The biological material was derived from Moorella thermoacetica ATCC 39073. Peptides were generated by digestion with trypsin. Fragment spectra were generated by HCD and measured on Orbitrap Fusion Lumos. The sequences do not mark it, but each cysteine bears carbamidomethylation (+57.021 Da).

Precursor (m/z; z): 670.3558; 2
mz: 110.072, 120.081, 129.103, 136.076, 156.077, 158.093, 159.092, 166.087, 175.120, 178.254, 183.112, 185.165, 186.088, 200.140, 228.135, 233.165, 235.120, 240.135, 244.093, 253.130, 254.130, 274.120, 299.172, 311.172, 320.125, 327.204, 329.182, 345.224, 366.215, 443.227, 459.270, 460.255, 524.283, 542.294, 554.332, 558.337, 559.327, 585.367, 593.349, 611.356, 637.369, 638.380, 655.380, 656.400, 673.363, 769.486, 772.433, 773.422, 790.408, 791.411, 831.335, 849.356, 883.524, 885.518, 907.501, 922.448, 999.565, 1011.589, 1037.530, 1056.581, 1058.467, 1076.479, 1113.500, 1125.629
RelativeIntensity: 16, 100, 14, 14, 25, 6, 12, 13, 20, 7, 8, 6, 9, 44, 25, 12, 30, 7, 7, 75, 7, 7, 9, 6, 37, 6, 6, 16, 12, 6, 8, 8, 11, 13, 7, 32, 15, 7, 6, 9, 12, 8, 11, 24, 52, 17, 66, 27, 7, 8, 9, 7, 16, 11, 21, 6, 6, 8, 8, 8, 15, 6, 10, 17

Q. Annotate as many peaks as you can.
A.
- y1 +H, 156.077
- y2 +P, 253.130
- y3 +I, 366.215
- y9, 907.501
- b3 +GDF, 320.125
- y2-H2O, 235.120
- internal-LGG, 228.135
- internal-TVQ-H2O, 311.172
- internal-VQV, 327.204
- internal-TVQ, 329.182
- immonium H, 110.072
- immonium F, 120.081

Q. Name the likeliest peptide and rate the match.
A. GDFLGGTVQVIPH (confidence 99%)

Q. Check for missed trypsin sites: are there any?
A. No missed cleavages.

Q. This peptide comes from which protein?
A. CTP synthase (pyrG, Q2RFU8), residues 106 to 118 (shared; other genes: 1).

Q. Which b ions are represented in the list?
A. b3.

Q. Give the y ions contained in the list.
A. y1, y2, y3 and y9.